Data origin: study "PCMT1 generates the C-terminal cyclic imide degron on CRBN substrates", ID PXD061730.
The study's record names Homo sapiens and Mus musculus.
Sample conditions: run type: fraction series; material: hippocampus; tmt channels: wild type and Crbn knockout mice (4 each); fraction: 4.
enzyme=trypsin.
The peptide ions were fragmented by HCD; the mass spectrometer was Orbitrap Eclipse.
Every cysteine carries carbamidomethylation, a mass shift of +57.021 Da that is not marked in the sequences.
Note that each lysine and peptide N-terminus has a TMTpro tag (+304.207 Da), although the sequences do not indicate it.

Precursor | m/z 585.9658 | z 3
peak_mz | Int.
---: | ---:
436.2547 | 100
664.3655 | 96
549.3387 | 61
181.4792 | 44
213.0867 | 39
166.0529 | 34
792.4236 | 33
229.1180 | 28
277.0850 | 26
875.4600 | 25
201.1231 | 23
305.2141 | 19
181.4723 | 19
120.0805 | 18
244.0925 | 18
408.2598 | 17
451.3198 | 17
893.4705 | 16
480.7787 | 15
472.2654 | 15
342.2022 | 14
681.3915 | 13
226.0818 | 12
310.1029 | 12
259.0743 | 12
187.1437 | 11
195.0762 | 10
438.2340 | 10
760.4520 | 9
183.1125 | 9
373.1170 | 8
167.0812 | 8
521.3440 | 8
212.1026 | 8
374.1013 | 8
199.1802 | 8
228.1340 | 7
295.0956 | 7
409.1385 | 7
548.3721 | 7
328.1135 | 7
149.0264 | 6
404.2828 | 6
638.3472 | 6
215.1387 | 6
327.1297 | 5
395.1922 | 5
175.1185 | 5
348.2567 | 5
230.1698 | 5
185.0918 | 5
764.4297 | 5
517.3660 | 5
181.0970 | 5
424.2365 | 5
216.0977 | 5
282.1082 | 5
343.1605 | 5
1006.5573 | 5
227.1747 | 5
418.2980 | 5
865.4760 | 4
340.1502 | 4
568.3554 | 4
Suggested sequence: MLDQTLLDLNEM[Oxidation]
Confidence: secure, 99%
Lower-ranked matches: nothing close
Intensity explained: 61%; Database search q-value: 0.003; Neutral mass: 1754.876 Da
Explained peaks:
166.05: y1
295.10: y2
409.14: y3
436.25: b1
549.34: b2
664.37: b3
792.42: b4
893.47: b5
1006.56: b6
277.09: y2-H2O
875.46: b5-H2O
408.26: a1
521.34: a2
764.43: a4
865.48: a5
187.14: int TL-CO
199.18: int LL-CO
201.12: int LD-CO
215.14: int TL
216.10: int DQ-CO
227.17: int LL
228.13: int LN
229.12: int LD
244.09: int DQ
342.20: int LLD
343.16: int DLN
305.21: whole tag